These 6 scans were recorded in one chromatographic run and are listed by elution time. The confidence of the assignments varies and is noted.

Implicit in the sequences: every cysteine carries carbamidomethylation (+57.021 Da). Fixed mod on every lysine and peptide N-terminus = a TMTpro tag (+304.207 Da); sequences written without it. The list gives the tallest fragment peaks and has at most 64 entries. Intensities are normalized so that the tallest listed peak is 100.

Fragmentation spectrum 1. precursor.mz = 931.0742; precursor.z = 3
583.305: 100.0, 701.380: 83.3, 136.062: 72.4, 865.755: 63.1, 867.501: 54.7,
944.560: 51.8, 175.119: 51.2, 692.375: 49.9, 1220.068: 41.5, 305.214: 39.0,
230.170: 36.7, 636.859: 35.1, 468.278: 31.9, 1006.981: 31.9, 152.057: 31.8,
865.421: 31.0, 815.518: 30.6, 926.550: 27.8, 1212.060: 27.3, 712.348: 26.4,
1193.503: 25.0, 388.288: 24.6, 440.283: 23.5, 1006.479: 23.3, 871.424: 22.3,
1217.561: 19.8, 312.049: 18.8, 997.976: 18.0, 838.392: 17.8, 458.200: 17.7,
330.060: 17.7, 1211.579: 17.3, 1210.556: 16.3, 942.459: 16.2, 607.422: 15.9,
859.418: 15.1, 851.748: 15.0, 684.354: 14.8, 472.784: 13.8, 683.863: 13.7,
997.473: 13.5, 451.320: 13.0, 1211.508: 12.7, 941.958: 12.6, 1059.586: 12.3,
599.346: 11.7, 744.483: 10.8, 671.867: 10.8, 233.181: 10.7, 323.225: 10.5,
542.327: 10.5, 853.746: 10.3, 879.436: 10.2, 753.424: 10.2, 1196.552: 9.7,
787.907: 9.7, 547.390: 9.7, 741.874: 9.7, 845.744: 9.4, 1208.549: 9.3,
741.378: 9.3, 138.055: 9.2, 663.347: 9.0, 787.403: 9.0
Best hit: YDEGS[Phospho]GGS[Phospho]GDEGRDEAHKR at M+1
Match confidence: very strong
Modifications: phosphorylation on S5 and phosphorylation on S8
Calculated monoisotopic mass: 2789.1940 Da
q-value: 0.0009
Order not shown by the fragments: G4-S8, G9-D10, G12-R13
Fragment matches: {"y1": 175.12, "y2": 607.42, "y3": 744.48, "y4": 815.52, "y5": 944.56, "y5++": 472.78, "y6": 1059.59, "y8++": 636.86, "y9++": 701.38, "y11++": 787.40, "b1": 468.28, "b2": 583.31, "b3": 712.35, "y5-H2O": 926.55, "y7-H2O++": 599.35, "y9-H2O++": 692.38, "b5-H3PO4": 838.39, "a1": 440.28, "a3": 684.35, "DEGR internal": 458.20, "whole tag": 305.21, "y11++ iso1": 787.91}

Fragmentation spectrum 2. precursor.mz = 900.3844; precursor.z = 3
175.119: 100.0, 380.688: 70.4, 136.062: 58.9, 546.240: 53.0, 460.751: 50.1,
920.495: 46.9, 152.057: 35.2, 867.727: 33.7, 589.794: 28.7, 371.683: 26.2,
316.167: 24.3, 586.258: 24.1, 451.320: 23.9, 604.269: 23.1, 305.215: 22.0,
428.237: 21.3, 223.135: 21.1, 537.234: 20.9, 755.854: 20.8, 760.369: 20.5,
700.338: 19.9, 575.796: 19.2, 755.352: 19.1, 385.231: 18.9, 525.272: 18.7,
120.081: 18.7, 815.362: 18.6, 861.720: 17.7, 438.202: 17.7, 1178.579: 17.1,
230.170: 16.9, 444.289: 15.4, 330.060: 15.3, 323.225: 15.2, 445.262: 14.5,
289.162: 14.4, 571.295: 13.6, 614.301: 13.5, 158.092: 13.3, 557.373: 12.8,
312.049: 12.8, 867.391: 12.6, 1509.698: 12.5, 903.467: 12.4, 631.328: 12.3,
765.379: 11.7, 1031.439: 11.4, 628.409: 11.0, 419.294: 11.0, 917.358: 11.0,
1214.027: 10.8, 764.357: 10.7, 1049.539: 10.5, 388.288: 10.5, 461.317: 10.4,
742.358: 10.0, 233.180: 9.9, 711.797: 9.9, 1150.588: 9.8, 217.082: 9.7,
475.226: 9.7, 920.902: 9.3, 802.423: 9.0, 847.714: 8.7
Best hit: RIACDEEFS[Phospho]DSEDEGEGGRR at M+1
Match confidence: weak
Next best: RIACDEEFSDS[Phospho]EDEGEGGRR at M+1 (weak)
Fragment matches, assuming the first: {"y1": 175.12, "y4": 445.26, "y4++": 223.14, "y6": 631.33, "y6++": 316.17, "y7": 760.37, "y7++": 380.69, "y8++": 438.20, "y10++": 546.24, "b1": 461.32, "b3++": 323.23, "b5": 920.50, "b5++": 460.75, "b6": 1049.54, "b6++": 525.27, "b7": 1178.58, "b7++": 589.79, "y1-NH3": 158.09, "y4-NH3": 428.24, "y6-NH3": 614.30, "y7-H2O": 742.36, "y7-H2O++": 371.68, "y10-H2O++": 537.23, "y13-H3PO4++": 711.80, "b2-NH3": 557.37, "b3-NH3": 628.41, "b5-NH3": 903.47, "b10-H3PO4": 1509.70, "b10-H3PO4++": 755.35, "b13-H3PO4++": 920.90, "a7": 1150.59, "p-H3PO4+++": 867.39, "SE internal": 217.08, "F immonium": 120.08, "whole tag": 305.22, "b10-H3PO4++ iso1": 755.85, "p-H3PO4+++ iso1": 867.73}

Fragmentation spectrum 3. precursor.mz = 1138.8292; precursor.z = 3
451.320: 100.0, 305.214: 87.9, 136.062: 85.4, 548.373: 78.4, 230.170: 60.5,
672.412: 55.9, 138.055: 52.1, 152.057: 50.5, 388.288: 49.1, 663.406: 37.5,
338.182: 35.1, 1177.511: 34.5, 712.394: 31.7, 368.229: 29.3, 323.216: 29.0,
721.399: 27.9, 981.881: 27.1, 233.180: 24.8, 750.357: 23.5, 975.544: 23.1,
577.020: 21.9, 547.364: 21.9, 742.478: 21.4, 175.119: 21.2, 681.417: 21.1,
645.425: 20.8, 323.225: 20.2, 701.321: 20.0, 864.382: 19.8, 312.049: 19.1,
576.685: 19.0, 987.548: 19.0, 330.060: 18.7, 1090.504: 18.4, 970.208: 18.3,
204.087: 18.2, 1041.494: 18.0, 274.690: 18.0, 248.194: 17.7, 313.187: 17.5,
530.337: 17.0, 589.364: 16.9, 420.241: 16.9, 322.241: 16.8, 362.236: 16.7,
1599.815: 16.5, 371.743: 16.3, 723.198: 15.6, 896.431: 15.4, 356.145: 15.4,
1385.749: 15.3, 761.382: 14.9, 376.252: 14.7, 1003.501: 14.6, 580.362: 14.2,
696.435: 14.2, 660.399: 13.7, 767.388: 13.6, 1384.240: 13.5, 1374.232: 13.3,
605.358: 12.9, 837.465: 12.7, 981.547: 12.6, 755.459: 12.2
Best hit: GFEEEHKDSDDDS[Phospho]S[Phospho]DDEQEK at M+1
Match confidence: very weak
Next best: GFEEEHKDS[Phospho]DDDSS[Phospho]DDEQEK at M+1 (very weak); GFEEEHKDS[Phospho]DDDS[Phospho]SDDEQEK at M+1 (very weak)
Fragment matches, assuming the first: {"y1": 451.32, "y2": 580.36, "y4": 837.47, "b1": 362.24, "b4": 767.39, "b5": 896.43, "whole tag": 305.21}

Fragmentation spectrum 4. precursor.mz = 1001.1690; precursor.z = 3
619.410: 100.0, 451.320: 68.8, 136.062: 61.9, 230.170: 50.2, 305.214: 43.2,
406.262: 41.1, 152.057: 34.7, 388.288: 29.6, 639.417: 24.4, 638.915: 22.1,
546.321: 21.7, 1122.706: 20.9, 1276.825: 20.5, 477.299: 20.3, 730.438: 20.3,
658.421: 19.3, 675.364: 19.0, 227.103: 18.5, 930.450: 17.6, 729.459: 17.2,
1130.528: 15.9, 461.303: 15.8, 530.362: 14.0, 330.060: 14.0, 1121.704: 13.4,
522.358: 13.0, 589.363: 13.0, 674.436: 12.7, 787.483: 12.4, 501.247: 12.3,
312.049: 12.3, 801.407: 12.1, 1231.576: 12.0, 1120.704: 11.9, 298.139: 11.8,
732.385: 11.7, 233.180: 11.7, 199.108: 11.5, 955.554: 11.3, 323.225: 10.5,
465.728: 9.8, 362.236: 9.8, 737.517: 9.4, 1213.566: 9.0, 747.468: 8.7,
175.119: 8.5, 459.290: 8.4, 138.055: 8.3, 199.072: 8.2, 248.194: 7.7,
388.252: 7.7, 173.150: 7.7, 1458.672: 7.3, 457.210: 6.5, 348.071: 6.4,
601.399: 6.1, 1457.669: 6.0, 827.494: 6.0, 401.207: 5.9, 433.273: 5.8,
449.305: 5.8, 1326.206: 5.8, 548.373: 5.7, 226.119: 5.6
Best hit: TAS[Phospho]EGSEAET[Phospho]PEAPKQPAK at M+1
Match confidence: weak
Next best: TAS[Phospho]EGS[Phospho]EAETPEAPKQPAK at M+1 (weak)
Fragment matches, assuming the first: {"y1": 451.32, "y2": 522.36, "y3": 619.41, "y4": 747.47, "y6": 1276.83, "y6++": 638.92, "y7++": 674.44, "y9++": 787.48, "b1": 406.26, "b2": 477.30, "y3-H2O": 601.40, "y4-H2O": 729.46, "y4-NH3": 730.44, "b2-H2O": 459.29, "b3-H3PO4": 546.32, "b4-H3PO4": 675.36, "b5-H3PO4": 732.39, "a2": 449.31, "PEA internal": 298.14, "PKQ internal": 658.42, "PEAPK internal": 827.49, "PEAPKQ internal": 955.55, "whole tag": 305.21, "y6++ iso1": 639.42}

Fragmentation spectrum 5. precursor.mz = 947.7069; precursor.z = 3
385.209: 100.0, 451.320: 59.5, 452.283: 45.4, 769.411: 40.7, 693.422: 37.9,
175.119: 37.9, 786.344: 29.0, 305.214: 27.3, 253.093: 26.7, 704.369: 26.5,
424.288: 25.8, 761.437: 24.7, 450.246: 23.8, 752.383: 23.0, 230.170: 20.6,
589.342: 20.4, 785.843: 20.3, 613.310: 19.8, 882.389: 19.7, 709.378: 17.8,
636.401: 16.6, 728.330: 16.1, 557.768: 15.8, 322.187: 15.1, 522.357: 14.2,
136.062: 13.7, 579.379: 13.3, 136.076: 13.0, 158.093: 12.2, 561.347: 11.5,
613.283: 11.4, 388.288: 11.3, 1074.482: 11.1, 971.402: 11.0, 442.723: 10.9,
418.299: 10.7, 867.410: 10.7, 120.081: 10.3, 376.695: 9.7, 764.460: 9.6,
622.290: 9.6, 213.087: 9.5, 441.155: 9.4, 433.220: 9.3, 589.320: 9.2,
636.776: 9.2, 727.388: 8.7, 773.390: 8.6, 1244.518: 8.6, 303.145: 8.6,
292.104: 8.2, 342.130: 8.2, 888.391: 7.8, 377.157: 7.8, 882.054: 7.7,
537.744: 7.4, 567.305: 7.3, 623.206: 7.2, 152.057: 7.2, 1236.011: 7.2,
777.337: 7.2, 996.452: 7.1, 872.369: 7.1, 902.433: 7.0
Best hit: FHDS[Phospho]EGDDT[Phospho]EETEDYRQFR at M+1
Match confidence: strong
Next best: FHDS[Phospho]EGDDTEET[Phospho]EDYRQFR at M+1 (very weak)
Modifications: phosphorylation on S4 and phosphorylation on T9
Calculated monoisotopic mass: 2839.0972 Da
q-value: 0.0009
Order not shown by the fragments: S4-E10, T12-E13, Y15-R16
Fragment matches, assuming the first: {"y1": 175.12, "y2": 322.19, "y3": 450.25, "y5": 769.41, "y5++": 385.21, "y6++": 442.72, "y8++": 557.77, "y9++": 622.29, "b1": 452.28, "b2": 589.34, "b3": 704.37, "y1-NH3": 158.09, "y3-NH3": 433.22, "y4-NH3": 589.32, "y5-NH3": 752.38, "y5-NH3++": 376.70, "y6-NH3": 867.41, "y7-NH3": 996.45, "y9-H2O++": 613.28, "y11-H3PO4++": 728.33, "y12-H3PO4++": 785.84, "b4-H3PO4": 773.39, "b5-H3PO4": 902.43, "b7-H3PO4": 1074.48, "b7-H3PO4++": 537.74, "a1": 424.29, "a2": 561.35, "HD internal": 253.09, "F immonium": 120.08, "Y immonium": 136.08, "whole tag": 305.21, "y12-H3PO4++ iso1": 786.34}

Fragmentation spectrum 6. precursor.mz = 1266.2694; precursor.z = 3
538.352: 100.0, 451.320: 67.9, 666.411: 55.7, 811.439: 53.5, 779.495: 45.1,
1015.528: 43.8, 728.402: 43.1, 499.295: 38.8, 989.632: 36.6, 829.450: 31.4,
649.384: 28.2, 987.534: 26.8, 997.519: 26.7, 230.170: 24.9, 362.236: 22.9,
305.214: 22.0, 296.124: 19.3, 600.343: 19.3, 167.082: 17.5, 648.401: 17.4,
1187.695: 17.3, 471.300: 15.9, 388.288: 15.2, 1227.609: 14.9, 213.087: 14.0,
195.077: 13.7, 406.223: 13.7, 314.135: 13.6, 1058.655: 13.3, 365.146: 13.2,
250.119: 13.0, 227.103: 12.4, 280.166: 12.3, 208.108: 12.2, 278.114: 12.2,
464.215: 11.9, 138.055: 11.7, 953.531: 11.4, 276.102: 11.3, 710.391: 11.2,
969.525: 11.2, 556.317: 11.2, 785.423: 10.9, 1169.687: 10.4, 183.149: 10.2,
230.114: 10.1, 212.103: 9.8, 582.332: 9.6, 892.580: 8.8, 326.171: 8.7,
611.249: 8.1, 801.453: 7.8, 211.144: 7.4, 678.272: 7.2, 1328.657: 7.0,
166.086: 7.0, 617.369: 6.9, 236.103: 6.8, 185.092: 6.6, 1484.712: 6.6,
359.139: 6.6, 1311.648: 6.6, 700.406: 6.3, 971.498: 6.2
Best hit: GHTQTWPDTSS[Phospho]PEVM[Oxidation]QTQVES[Phospho]PLLQSK at M+1
Match confidence: moderate
Next best: GHTQTWPDTS[Phospho]SPEVM[Oxidation]QTQVES[Phospho]PLLQSK at M+1 (very weak); GHTQTWPDTSSPEVM[Oxidation]QT[Phospho]QVES[Phospho]PLLQSK at M+1 (very weak)
Fragment matches, assuming the first: {"y1": 451.32, "y2": 538.35, "y3": 666.41, "y4": 779.50, "y5": 892.58, "y6": 989.63, "b1": 362.24, "b2": 499.30, "b3": 600.34, "b4": 728.40, "b5": 829.45, "b6": 1015.53, "b8": 1227.61, "b9": 1328.66, "y3-H2O": 648.40, "y3-NH3": 649.38, "y7-H3PO4": 1058.66, "y8-H3PO4": 1187.70, "b3-H2O": 582.33, "b4-H2O": 710.39, "b5-H2O": 811.44, "b5-H2O++": 406.22, "b6-H2O": 997.52, "b11-H3PO4": 1484.71, "a2": 471.30, "a4": 700.41, "a5": 801.45, "a6": 987.53, "PL-CO internal": 183.15, "PD-CO internal": 185.09, "PL internal": 211.14, "TQ-H2O internal": 212.10, "PD internal": 213.09, "PE internal": 227.10, "TQ internal": 230.11, "M[Oxidation]Q internal": 276.10, "PDT-H2O internal": 296.12, "PDT internal": 314.14, "PEV internal": 326.17, "whole tag": 305.21}

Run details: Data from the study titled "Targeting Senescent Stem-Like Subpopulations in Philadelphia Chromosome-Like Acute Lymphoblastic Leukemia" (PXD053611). This one is from Mus musculus. The sample: run type: fraction series; material: leukemia cells from xenograft; health: CRLF2-rearranged Ph-like B-cell acute lymphoblastic leukemia; treatment: ruxolitinib in vivo; extract: TiO2 phosphopeptide enrichment; mixed channels: ruxolitinib 0, 3, 7, 28, 56 days in two xenograft models; fraction: 7. Proteolysis: trypsin. Note that the data were acquired on Q Exactive HF with HCD fragmentation.